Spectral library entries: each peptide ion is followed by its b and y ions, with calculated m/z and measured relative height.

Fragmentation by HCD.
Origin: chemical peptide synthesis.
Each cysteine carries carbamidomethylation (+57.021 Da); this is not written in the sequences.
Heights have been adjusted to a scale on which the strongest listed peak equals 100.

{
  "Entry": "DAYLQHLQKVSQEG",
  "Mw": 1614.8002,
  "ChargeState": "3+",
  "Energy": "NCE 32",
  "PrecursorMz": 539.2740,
  "ms2": [[187.071, 100, "b2"], [715.375, 59, "y12^2"], [513.272, 42, "y9^2"], [633.844, 42, "y11^2"], [350.135, 18, "b3"], [577.302, 15, "y10^2"], [775.394, 14, "y7"], [420.173, 12, "y4"], [647.336, 12, "y6"], [888.479, 12, "y8"], [1025.537, 12, "y9"], [205.082, 9, "y2"], [333.140, 8, "y3"], [706.370, 7, "b12^2"], [463.219, 3, "b4"], [519.241, 3, "y5"], [750.894, 2, "y13^2"], [642.341, 1, "b11^2"], [1153.596, 1, "y10"]]
}

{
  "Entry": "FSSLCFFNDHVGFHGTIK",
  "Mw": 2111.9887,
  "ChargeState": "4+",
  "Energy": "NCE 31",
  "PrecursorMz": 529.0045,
  "ms2": [[839.893, 100, "y14^2"], [759.878, 89, "y13^2"], [686.344, 82, "y12^2"], [759.415, 62, "y7"], [235.108, 38, "b2"], [612.810, 38, "y11^2"], [418.266, 29, "y4"], [560.265, 26, "y14^3"], [858.483, 25, "y8"], [498.275, 22, "y9^2"], [147.113, 21, "y1"], [555.325, 14, "y5"], [260.197, 13, "y2"], [896.435, 13, "y15^2"], [995.542, 10, "y9"], [506.921, 9, "y13^3"], [555.788, 8, "y10^2"], [1224.612, 8, "y11"], [702.393, 7, "y6"], [322.140, 6, "b3"], [429.745, 6, "y8^2"], [1110.569, 6, "y10"], [278.166, 5, "y5^2"], [361.245, 5, "y3"], [457.898, 5, "y12^3"], [597.959, 3, "y15^3"], [1371.680, 3, "y12"], [332.519, 2, "y9^3"], [380.211, 2, "y7^2"], [435.224, 1, "b4"]]
}

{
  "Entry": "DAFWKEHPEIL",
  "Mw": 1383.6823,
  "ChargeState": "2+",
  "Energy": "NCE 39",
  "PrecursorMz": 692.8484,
  "ms2": [[187.071, 100, "b2"], [334.140, 89, "b3"], [914.416, 63, "b7"], [245.186, 62, "y2"], [471.281, 59, "y4"], [777.357, 52, "b6"], [132.102, 38, "y1"], [570.759, 34, "b9^2"], [457.711, 32, "b7^2"], [520.219, 28, "b4"], [865.478, 24, "y7"], [608.340, 18, "y5"], [1051.557, 15, "y8"], [506.238, 11, "b8^2"], [374.229, 7, "y3"], [648.314, 7, "b5"], [737.383, 4, "y6"]]
}

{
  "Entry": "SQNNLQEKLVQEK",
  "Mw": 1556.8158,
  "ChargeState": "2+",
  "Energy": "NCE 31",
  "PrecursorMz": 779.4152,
  "ms2": [[216.098, 100, "b2"], [404.214, 69, "y3"], [671.870, 55, "y11^2"], [503.282, 54, "y4"], [1001.563, 53, "y8"], [616.366, 46, "y5"], [276.155, 44, "y2"], [557.268, 44, "b5"], [873.504, 43, "y7"], [1154.616, 40, "b10"], [1228.690, 40, "y10"], [744.461, 38, "y6"], [444.184, 33, "b4"], [1114.647, 33, "y9"], [1342.733, 31, "y11"], [1055.548, 29, "b9"], [147.113, 23, "y1"], [1282.675, 19, "b11"], [330.141, 18, "b3"], [814.369, 14, "b7"], [685.326, 10, "b6"], [528.278, 9, "b9^2"], [942.464, 7, "b8"], [1411.718, 7, "b12"], [706.362, 6, "b12^2"], [735.899, 5, "y12^2"]]
}

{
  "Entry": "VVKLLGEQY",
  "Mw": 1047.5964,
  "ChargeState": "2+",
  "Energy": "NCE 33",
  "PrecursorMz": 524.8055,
  "ms2": [[182.081, 100, "y1"], [850.467, 68, "y7"], [199.144, 42, "b2"], [440.323, 40, "b4"], [310.140, 30, "y2"], [553.407, 26, "b5"], [739.471, 25, "b7"], [327.239, 12, "b3"], [949.535, 12, "y8"], [867.530, 11, "b8"], [370.239, 8, "b7^2"], [609.288, 8, "y5"], [610.429, 8, "b6"], [496.204, 5, "y4"], [722.372, 4, "y6"], [439.182, 1, "y3"]]
}

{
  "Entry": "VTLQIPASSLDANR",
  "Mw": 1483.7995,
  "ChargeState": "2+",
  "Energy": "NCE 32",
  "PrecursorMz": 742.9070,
  "ms2": [[930.464, 100, "y9"], [442.266, 12, "b4"], [1043.548, 11, "y10"], [201.123, 9, "b2"], [360.199, 8, "y3"], [175.119, 5, "y1"], [465.736, 4, "y9^2"], [555.350, 4, "b5"], [675.342, 4, "y6"], [1171.607, 4, "y11"], [762.374, 3, "y7"], [314.207, 2, "b3"], [833.411, 2, "y8"], [588.310, 1, "y5"], [1284.691, 1, "y12"]]
}

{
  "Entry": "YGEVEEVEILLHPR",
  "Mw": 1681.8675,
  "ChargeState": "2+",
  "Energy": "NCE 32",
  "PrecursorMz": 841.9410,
  "ms2": [[1234.679, 100, "y10"], [350.135, 99, "b3"], [877.525, 89, "y7"], [976.594, 75, "y8"], [272.172, 65, "y2"], [1105.636, 65, "y9"], [409.231, 56, "y3"], [635.399, 56, "y5"], [221.092, 46, "b2"], [522.315, 40, "y4"], [748.483, 40, "y6"], [1333.747, 26, "y11"], [449.203, 14, "b4"], [175.119, 10, "y1"], [1048.483, 10, "b9"], [578.246, 9, "b5"], [707.288, 9, "b6"], [935.399, 7, "b8"], [1161.567, 6, "b10"], [617.843, 5, "y10^2"], [760.409, 5, "y13^2"], [667.377, 4, "y11^2"], [731.899, 4, "y12^2"]]
}

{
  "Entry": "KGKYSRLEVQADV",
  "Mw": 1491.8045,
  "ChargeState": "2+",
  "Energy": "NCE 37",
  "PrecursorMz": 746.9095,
  "ms2": [[962.542, 100, "b8"], [595.338, 98, "b10^2"], [1179.600, 77, "y10"], [688.370, 75, "b12^2"], [1061.610, 71, "b9"], [481.775, 58, "b8^2"], [186.124, 50, "b2"], [1016.537, 50, "y9"], [1364.717, 50, "y12"], [233.113, 48, "y2"], [531.309, 48, "b9^2"], [630.857, 48, "b11^2"], [118.086, 27, "y1"], [1189.669, 27, "b10"], [314.219, 23, "b3"], [1375.733, 19, "b12"], [720.415, 12, "b6"]]
}

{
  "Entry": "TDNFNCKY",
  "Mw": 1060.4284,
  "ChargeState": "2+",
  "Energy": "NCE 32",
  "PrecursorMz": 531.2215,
  "ms2": [[182.081, 100, "y1"], [217.082, 67, "b2"], [845.361, 58, "y6"], [584.250, 51, "y4"], [310.176, 39, "y2"], [470.207, 38, "y3"], [731.318, 36, "y5"], [960.388, 31, "y7"], [331.125, 25, "b3"], [478.193, 7, "b4"], [592.236, 3, "b5"]]
}

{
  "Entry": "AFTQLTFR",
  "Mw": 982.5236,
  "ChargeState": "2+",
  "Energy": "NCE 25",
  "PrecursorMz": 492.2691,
  "ms2": [[765.425, 100, "y6"], [536.319, 53, "y4"], [383.216, 37, "y6^2"], [664.378, 37, "y5"], [219.113, 36, "b2"], [423.235, 31, "y3"], [320.160, 9, "b3"], [456.751, 9, "y7^2"], [322.187, 8, "y2"], [175.119, 4, "y1"], [332.692, 4, "y5^2"], [561.303, 3, "b5"], [912.494, 2, "y7"]]
}

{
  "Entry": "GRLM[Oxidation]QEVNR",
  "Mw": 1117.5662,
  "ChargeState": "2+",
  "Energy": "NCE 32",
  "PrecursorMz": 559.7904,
  "ms2": [[175.119, 100, "y1"], [388.230, 67, "y3"], [645.331, 58, "y5"], [731.350, 42, "b6"], [214.130, 33, "b2"], [517.273, 33, "y4"], [830.419, 33, "b7"], [792.367, 25, "y6"], [905.451, 25, "y7"], [944.462, 25, "b8"], [289.162, 17, "y2"], [453.229, 8, "y7^2"], [602.308, 8, "b5"]]
}

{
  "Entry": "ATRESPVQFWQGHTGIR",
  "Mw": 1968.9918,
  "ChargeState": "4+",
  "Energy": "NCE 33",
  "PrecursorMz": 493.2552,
  "ms2": [[545.268, 100, "b5"], [321.664, 96, "b6^2"], [640.353, 87, "y6"], [768.411, 64, "y7"], [551.283, 42, "y9^2"], [741.389, 40, "b7"], [477.749, 31, "y8^2"], [954.490, 31, "y8"], [175.119, 30, "y1"], [446.272, 28, "y4"], [345.224, 25, "y3"], [583.331, 19, "y5"], [273.138, 9, "b5^2"], [384.709, 9, "y7^2"], [869.448, 9, "b8"], [292.169, 8, "y5^2"], [458.236, 7, "b4"], [288.203, 6, "y2"], [329.193, 6, "b3"], [615.312, 6, "y10^2"], [173.092, 5, "b2"], [320.680, 5, "y6^2"], [1101.559, 5, "y9"], [435.227, 4, "b8^2"], [195.115, 2, "y5^3"]]
}

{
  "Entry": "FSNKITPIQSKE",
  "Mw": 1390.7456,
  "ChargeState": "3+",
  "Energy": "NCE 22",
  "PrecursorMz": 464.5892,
  "ms2": [[351.195, 100, "y6^2"], [491.246, 57, "y4"], [701.383, 54, "y6"], [622.854, 45, "b11^2"], [346.192, 40, "b6^2"], [394.719, 35, "b7^2"], [691.377, 35, "b6"], [579.330, 28, "y10^2"], [363.187, 15, "y3"], [604.330, 15, "y5"], [401.719, 13, "y7^2"], [590.330, 12, "b5"], [235.108, 11, "b2"], [148.060, 10, "y1"], [451.261, 10, "b8^2"], [477.246, 7, "b4"], [246.127, 5, "y4^2"], [802.430, 5, "y7"], [276.155, 4, "y2"], [515.290, 4, "b9^2"], [901.514, 3, "b8"], [522.308, 2, "y9^2"], [788.430, 2, "b7"], [295.668, 1, "b5^2"], [915.515, 1, "y8"]]
}

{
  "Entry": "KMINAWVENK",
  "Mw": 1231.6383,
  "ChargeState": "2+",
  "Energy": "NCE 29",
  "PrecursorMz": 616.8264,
  "ms2": [[973.510, 100, "y8"], [261.156, 65, "y2"], [1104.551, 57, "y9"], [860.426, 56, "y7"], [746.383, 41, "y6"], [972.497, 37, "b8"], [552.779, 33, "y9^2"], [675.346, 30, "y5"], [147.113, 29, "y1"], [489.267, 29, "y4"], [843.455, 29, "b7"], [390.198, 25, "y3"], [373.227, 22, "b3"], [744.386, 17, "b6"], [558.307, 16, "b5"], [260.143, 14, "b2"], [1086.540, 10, "b9"], [372.697, 3, "b6^2"], [487.270, 3, "b4"]]
}